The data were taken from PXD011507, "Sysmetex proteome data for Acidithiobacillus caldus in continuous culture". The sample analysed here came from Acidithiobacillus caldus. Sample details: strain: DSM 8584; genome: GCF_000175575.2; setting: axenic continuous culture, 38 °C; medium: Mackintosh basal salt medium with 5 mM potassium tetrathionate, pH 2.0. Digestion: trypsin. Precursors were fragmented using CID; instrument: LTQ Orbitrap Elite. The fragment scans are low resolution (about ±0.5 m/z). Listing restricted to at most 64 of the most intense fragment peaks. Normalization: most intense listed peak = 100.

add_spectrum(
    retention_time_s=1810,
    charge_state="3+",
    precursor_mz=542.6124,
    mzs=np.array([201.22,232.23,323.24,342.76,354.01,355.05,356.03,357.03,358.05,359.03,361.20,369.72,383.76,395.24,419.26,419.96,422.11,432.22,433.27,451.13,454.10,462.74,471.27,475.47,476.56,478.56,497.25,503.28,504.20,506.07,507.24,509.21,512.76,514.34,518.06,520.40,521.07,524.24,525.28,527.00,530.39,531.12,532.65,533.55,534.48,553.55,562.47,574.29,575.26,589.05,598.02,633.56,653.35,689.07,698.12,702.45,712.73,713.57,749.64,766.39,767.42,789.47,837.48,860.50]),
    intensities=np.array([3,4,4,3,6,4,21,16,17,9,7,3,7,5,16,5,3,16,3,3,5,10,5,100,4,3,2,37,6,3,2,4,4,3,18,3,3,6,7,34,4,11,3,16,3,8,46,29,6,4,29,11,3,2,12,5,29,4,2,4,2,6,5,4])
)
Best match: KANHAMIASQAAAEGR
P(correct): 0.99
Mods: none | Calculated mass: 1624.8104 Da | Matched intensity: 47% | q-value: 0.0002 | Order not fixed by the main ion series: K1-H4, A5-M6, G15-R16
Peak assignments:
232.23 y2
361.20 y3
432.22 y4
503.28 y5
574.29 y6
702.45 y7
789.47 y8
395.24 y8++
860.50 y9
451.13 b4
653.35 b6
766.39 b7
837.48 b8
419.26 b8++
462.74 b9++
527.00 b10++
562.47 b11++
598.02 b12++
633.56 b13++
698.12 b14++
518.06 b10-H2O++
575.26 y6 isotope
767.42 b7 isotope